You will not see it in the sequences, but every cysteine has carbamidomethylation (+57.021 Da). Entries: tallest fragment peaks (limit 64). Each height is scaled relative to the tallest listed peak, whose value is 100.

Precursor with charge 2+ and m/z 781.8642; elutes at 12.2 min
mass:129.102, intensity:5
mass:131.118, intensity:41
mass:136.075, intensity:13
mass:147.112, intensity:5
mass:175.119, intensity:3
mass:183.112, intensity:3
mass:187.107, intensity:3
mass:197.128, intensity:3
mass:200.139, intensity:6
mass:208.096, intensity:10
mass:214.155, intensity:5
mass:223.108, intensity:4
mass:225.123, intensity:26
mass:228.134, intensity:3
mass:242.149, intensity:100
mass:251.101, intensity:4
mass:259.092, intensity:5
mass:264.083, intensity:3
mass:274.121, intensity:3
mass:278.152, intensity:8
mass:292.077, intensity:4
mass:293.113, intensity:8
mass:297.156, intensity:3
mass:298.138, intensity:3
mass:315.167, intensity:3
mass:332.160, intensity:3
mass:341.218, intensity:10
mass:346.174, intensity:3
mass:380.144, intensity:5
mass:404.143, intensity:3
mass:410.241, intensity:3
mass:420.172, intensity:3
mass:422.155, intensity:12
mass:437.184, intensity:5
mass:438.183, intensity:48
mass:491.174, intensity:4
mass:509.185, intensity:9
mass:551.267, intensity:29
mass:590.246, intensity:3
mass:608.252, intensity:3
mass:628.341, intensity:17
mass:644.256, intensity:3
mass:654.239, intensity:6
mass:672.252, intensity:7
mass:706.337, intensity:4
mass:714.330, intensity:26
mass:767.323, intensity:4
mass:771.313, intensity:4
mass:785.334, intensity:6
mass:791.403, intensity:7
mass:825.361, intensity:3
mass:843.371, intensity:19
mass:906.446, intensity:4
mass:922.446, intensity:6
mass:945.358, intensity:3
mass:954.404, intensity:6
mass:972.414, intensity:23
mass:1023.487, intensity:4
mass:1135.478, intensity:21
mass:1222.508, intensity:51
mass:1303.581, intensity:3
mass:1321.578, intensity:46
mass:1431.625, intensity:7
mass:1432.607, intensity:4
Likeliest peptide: LQVSYEEYLCMK, 99%
Theoretical neutral mass: 1561.7157 Da
Backbone bonds with an ion: 10 of 11
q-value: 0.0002
Neutral mass: 1561.714 Da
Identified fragments: 129.102 is y1-H2O; 136.075 is imm. Y; 147.112 is y1; 187.107 is int VS; 200.139 is int QV-CO; 214.155 is a2; 223.108 is int SY-CO; 225.123 is b2-NH3; 228.134 is int QV; 242.149 is b2; 251.101 is int SY; 259.092 is int EE; 264.083 is int CM-CO; 274.121 is int LC; 278.152 is y2; 292.077 is int CM; 293.113 is int YE; 297.156 is int QVS-H2O; 315.167 is int QVS; 341.218 is b3; 380.144 is int SYE; 404.143 is int YEE-H2O; 410.241 is b4-H2O; 420.172 is y3-H2O; 422.155 is int YEE; 437.184 is int YLC; 438.183 is y3; 509.185 is int SYEE; 551.267 is y4; 714.330 is y5; 825.361 is y6-H2O; 843.371 is y6; 954.404 is y7-H2O; 972.414 is y7; 1135.478 is y8; 1222.508 is y9; 1321.578 is y10; 1431.625 is y11-H2O; 1432.607 is y11-NH3

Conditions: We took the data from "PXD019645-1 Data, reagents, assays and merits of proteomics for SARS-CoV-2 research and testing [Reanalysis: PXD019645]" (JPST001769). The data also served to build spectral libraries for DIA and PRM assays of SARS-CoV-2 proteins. Enzyme: trypsin. Instrument | Orbitrap Fusion Lumos.